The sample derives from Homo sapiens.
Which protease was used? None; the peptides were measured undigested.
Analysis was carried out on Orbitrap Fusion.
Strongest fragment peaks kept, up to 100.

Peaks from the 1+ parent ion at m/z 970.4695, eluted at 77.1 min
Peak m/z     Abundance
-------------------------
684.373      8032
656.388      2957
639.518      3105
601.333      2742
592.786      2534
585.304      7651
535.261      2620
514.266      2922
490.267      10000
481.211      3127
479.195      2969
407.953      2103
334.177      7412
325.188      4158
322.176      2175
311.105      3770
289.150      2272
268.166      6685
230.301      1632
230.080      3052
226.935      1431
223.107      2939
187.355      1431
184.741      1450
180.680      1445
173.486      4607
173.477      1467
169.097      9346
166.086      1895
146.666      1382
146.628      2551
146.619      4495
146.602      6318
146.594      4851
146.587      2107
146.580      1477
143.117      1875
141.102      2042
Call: GLYM[+15.9949]PAVGF (prob. 99%)
Mods: oxidation on M4
Calculated mass: 969.4630 Da
Mass error: -0.8 ppm
Intensity explained: 46%
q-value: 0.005
Protein: GPI-anchor transamidase component GPAA1 (GPAA1, O43292)
Position in protein: 372-380
Species: Homo sapiens
Precursor neutral mass: 969.462 Da
Order not fixed by the main ion series: G1-Y3, P5-A6
Fragment annotation:
ion	m/z
y1	166.09
y2	223.11
y3	322.18
y5	490.27
b3	334.18
b4	481.21
b5-CH4SO	514.27
b6-CH4SO	585.30
b7-CH4SO	684.37
a2	143.12
int. PAV	268.17
int. PAVG	325.19
int. YM[+15.9949]PA	479.20